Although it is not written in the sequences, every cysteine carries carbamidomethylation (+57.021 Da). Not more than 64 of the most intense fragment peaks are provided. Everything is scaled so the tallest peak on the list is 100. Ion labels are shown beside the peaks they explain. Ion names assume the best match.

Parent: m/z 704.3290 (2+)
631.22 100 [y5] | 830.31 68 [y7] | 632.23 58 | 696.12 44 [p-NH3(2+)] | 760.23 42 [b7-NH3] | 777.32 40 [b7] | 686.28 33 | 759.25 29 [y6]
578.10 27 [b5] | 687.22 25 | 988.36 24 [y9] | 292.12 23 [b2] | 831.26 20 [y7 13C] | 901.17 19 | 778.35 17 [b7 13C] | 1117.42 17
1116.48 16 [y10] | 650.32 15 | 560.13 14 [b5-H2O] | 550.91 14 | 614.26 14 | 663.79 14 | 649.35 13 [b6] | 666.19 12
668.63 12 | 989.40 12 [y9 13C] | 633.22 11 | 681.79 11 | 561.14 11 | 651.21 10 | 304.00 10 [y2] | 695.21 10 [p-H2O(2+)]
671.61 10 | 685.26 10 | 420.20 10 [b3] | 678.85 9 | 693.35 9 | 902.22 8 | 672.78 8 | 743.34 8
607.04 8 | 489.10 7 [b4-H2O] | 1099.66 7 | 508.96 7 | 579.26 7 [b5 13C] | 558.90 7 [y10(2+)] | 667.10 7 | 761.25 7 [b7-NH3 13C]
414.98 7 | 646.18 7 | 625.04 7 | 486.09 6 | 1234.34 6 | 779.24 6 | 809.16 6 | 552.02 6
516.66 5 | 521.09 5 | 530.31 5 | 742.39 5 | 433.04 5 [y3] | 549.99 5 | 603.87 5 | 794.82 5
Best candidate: YQQSAAQPTEER - 0.99
Mods: none | Elemental formula: C58H90N18O23 | Precursor mass error: +0.6 ppm | Matched intensity: 55% | Bond coverage: 7 of 11 | Precursor neutral mass: 1406.643 Da

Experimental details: The protease here was trypsin. MS2 fragmentation method: CID. The fragment scans are low resolution (about ±0.5 m/z).